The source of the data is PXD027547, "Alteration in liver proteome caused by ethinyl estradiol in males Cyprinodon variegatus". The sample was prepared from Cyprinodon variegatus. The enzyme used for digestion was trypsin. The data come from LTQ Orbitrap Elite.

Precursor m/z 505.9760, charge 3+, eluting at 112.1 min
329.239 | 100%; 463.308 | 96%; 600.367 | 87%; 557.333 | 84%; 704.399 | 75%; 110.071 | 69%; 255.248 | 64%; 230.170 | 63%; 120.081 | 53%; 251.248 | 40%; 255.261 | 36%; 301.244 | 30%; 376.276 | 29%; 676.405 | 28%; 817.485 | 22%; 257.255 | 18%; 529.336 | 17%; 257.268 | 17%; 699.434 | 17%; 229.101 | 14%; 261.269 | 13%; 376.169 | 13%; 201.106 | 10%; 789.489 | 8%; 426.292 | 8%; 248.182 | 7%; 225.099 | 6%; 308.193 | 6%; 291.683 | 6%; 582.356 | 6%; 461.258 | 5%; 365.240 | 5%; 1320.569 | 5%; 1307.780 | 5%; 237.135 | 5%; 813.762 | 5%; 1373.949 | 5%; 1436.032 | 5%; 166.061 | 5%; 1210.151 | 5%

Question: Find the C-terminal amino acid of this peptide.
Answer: K, lysine.

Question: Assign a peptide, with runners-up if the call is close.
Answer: [+229.1629]-VPMFLVHSK[+229.1629] 99%

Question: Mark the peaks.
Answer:
110.07  Imm-H
120.08  Imm-F
201.11  PM-CO internal
225.10  HS internal
229.10  PM internal
230.17  tag ion
237.14  VH internal
291.68  y(3)-H2O^2
301.24  a(1)
329.24  b(1)
376.17  PMF internal
376.28  y(1)
426.29  b(2)
463.31  y(2)
529.34  a(3)
557.33  b(3)
582.36  y(3)-H2O
600.37  y(3)
676.41  a(4)
699.43  y(4)
704.40  b(4)
789.49  a(5)
817.49  b(5)

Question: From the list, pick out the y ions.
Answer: y1, y2, y3 and y4.